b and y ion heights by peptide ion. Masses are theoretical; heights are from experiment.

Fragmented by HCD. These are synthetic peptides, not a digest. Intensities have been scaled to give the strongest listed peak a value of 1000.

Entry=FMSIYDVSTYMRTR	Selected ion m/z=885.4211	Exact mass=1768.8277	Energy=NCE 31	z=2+
mz 175.12; int 180; ann y1+,
mz 276.17; int 50; ann y2+,
mz 279.12; int 140; ann b2+,
mz 366.15; int 220; ann b3+,
mz 507.26; int 1000; ann y8++,
mz 702.85; int 60; ann y11++,
mz 746.37; int 160; ann y12++,
mz 757.32; int 50; ann b6+,
mz 811.89; int 70; ann y13++,
mz 914.45; int 110; ann y7+,
mz 1013.52; int 110; ann y8+,
mz 1128.55; int 60; ann y9+,
mz 1291.61; int 60; ann y10+
END

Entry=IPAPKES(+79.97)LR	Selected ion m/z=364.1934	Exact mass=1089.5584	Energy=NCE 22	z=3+
mz 175.12; int 25; ann y1+,
mz 211.14; int 38; ann b2+,
mz 288.20; int 76; ann y2+,
mz 356.67; int 25; ann y5++,
mz 405.20; int 671; ann y6++,
mz 440.72; int 152; ann y7++,
mz 455.20; int 13; ann y3+,
mz 489.24; int 1000; ann y8++,
mz 584.24; int 13; ann y4+,
mz 809.39; int 291; ann y6+,
mz 880.43; int 25; ann y7+
END

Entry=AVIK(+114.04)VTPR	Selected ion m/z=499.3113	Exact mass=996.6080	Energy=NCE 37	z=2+
mz 171.11; int 340; ann b2+,
mz 175.12; int 130; ann y1+,
mz 272.17; int 330; ann y2+,
mz 284.20; int 30; ann b3+,
mz 357.72; int 130; ann y5++,
mz 373.22; int 360; ann y3+,
mz 414.26; int 260; ann y6++,
mz 463.79; int 10; ann y7++,
mz 472.29; int 980; ann y4+,
mz 526.33; int 30; ann b4+,
mz 714.43; int 1000; ann y5+,
mz 827.51; int 910; ann y6+,
mz 926.58; int 20; ann y7+
END

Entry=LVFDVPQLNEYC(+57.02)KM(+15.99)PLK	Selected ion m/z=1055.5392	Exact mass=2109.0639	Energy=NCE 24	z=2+
mz 475.26; int 428; ann b4+,
mz 574.32; int 286; ann b5+,
mz 768.88; int 1000; ann y12++,
mz 818.42; int 428; ann y13++,
mz 949.46; int 286; ann y15++,
mz 1536.75; int 857; ann y12+
END

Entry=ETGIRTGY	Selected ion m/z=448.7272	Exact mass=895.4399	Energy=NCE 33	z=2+
mz 182.08; int 360; ann y1+,
mz 231.10; int 40; ann b2+,
mz 239.10; int 120; ann y2+,
mz 333.68; int 20; ann y6++,
mz 340.15; int 40; ann y3+,
mz 496.25; int 720; ann y4+,
mz 609.34; int 180; ann y5+,
mz 666.36; int 1000; ann y6+,
mz 715.37; int 10; ann b7+,
mz 767.40; int 130; ann y7+
END

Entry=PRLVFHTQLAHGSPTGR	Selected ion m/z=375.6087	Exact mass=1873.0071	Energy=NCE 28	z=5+
mz 175.12; int 240; ann y1+,
mz 215.62; int 210; ann y4++,
mz 232.14; int 1000; ann y2+,
mz 233.66; int 40; ann b4++,
mz 254.16; int 200; ann b2+,
mz 259.14; int 10; ann y5++,
mz 327.19; int 20; ann b8+++,
mz 333.19; int 630; ann y3+,
mz 356.18; int 70; ann y7++,
mz 367.25; int 100; ann b3+,
mz 375.72; int 200; ann b6++,
mz 391.70; int 10; ann y8++,
mz 421.22; int 20; ann y12+++,
mz 426.25; int 120; ann b7++,
mz 430.24; int 510; ann y4+,
mz 434.25; int 420; ann b11+++,
mz 448.24; int 50; ann y9++,
mz 453.25; int 360; ann b12+++,
mz 466.31; int 140; ann b4+,
mz 482.27; int 400; ann b13+++,
mz 490.28; int 390; ann b8++,
mz 503.26; int 60; ann y14+++,
mz 517.27; int 50; ann y5+,
mz 546.82; int 270; ann b9++,
mz 562.79; int 50; ann y11++,
mz 574.29; int 160; ann y6+,
mz 582.34; int 470; ann b10++,
mz 613.38; int 390; ann b5+,
mz 711.35; int 20; ann y7+,
mz 750.44; int 60; ann b6+,
mz 851.49; int 20; ann b7+
END

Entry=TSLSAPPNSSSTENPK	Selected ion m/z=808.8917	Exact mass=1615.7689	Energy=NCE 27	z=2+
mz 189.09; int 30; ann b2+,
mz 244.17; int 30; ann y2+,
mz 302.17; int 20; ann b3+,
mz 389.20; int 30; ann b4+,
mz 460.24; int 40; ann b5+,
mz 530.75; int 30; ann y10++,
mz 579.28; int 1000; ann y11++,
mz 614.79; int 50; ann y12++,
mz 675.33; int 10; ann y6+,
mz 714.85; int 10; ann y14++,
mz 762.36; int 10; ann y7+,
mz 849.39; int 20; ann y8+,
mz 963.44; int 10; ann y9+,
mz 1060.49; int 120; ann y10+,
mz 1157.54; int 870; ann y11+,
mz 1228.58; int 70; ann y12+,
mz 1315.61; int 70; ann y13+
END

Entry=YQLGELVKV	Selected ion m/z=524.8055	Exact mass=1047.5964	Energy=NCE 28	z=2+
mz 118.09; int 30; ann y1+,
mz 246.18; int 320; ann y2+,
mz 292.13; int 770; ann b2+,
mz 345.25; int 80; ann y3+,
mz 405.21; int 90; ann b3+,
mz 443.27; int 40; ann y8++,
mz 458.33; int 60; ann y4+,
mz 587.38; int 30; ann y5+,
mz 591.28; int 30; ann b5+,
mz 644.40; int 400; ann y6+,
mz 704.36; int 40; ann b6+,
mz 757.48; int 1000; ann y7+,
mz 803.43; int 50; ann b7+,
mz 885.54; int 80; ann y8+
END

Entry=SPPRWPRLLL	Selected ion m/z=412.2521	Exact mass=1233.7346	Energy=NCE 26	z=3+
mz 132.10; int 20; ann y1+,
mz 185.09; int 40; ann b2+,
mz 525.83; int 1000; ann y8++,
mz 552.33; int 50; ann b9++,
mz 574.36; int 160; ann y9++,
mz 611.42; int 20; ann y5+,
mz 797.50; int 20; ann y6+
END

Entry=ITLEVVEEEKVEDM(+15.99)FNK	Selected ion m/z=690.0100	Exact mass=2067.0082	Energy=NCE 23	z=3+
mz 147.11; int 50; ann y1+,
mz 215.14; int 490; ann b2+,
mz 261.16; int 30; ann y2+,
mz 328.22; int 10; ann b3+,
mz 457.27; int 80; ann b4+,
mz 555.26; int 110; ann y4+,
mz 556.33; int 30; ann b5+,
mz 578.27; int 20; ann y9++,
mz 585.82; int 10; ann b10++,
mz 642.79; int 30; ann y10++,
mz 670.29; int 30; ann y5+,
mz 707.31; int 110; ann y11++,
mz 756.85; int 300; ann y12++,
mz 799.33; int 50; ann y6+,
mz 806.38; int 320; ann y13++,
mz 870.90; int 560; ann y14++,
mz 898.40; int 30; ann y7+,
mz 904.44; int 10; ann b15++,
mz 927.45; int 1000; ann y15++,
mz 977.97; int 500; ann y16++,
mz 1026.49; int 20; ann y8+
END

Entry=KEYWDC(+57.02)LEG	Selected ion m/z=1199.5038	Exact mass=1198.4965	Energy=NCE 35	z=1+
mz 258.14; int 430; ann b2+,
mz 318.17; int 90; ann y3+,
mz 421.21; int 710; ann b3+,
mz 478.20; int 150; ann y4+,
mz 607.29; int 560; ann b4+,
mz 722.31; int 1000; ann b5+,
mz 779.30; int 70; ann y6+,
mz 882.35; int 330; ann b6+,
mz 995.43; int 390; ann b7+,
mz 1124.47; int 240; ann b8+
END

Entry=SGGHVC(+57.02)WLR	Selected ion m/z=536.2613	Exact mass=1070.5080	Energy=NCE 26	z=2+
mz 145.06; int 30; ann b2+,
mz 175.12; int 260; ann y1+,
mz 202.08; int 20; ann b3+,
mz 288.20; int 90; ann y2+,
mz 339.14; int 560; ann b4+,
mz 435.72; int 650; ann y6++,
mz 438.21; int 420; ann b5+,
mz 464.23; int 500; ann y7++,
mz 474.28; int 170; ann y3+,
mz 492.75; int 310; ann y8++,
mz 598.24; int 120; ann b6+,
mz 634.31; int 1000; ann y4+,
mz 733.38; int 840; ann y5+,
mz 784.32; int 100; ann b7+,
mz 870.44; int 60; ann y6+,
mz 897.40; int 140; ann b8+,
mz 927.46; int 50; ann y7+
END

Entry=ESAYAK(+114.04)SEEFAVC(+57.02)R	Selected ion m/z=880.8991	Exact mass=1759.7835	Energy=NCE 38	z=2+
mz 175.12; int 130; ann y1+,
mz 217.08; int 60; ann b2+,
mz 288.12; int 150; ann b3+,
mz 335.15; int 150; ann y2+,
mz 434.22; int 100; ann y3+,
mz 451.18; int 30; ann b4+,
mz 505.26; int 150; ann y4+,
mz 620.29; int 20; ann y9++,
mz 652.32; int 240; ann y5+,
mz 764.36; int 10; ann b6+,
mz 781.37; int 210; ann y6+,
mz 910.41; int 230; ann y7+,
mz 980.43; int 30; ann b8+,
mz 997.44; int 1000; ann y8+,
mz 1239.58; int 350; ann y9+,
mz 1310.62; int 320; ann y10+,
mz 1473.68; int 60; ann y11+
END

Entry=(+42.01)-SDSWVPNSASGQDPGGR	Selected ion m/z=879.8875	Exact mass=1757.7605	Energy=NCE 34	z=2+
mz 175.12; int 50; ann y1+,
mz 232.14; int 10; ann y2+,
mz 245.08; int 30; ann b2+,
mz 332.11; int 260; ann b3+,
mz 386.21; int 1000; ann y4+,
mz 501.24; int 20; ann y5+,
mz 518.19; int 80; ann b4+,
mz 571.76; int 40; ann y12++,
mz 617.26; int 10; ann b5+,
mz 686.32; int 30; ann y7+,
mz 773.35; int 60; ann y8+,
mz 844.39; int 40; ann y9+,
mz 931.42; int 40; ann y10+,
mz 1045.47; int 20; ann y11+,
mz 1142.52; int 550; ann y12+,
mz 1241.59; int 50; ann y13+
END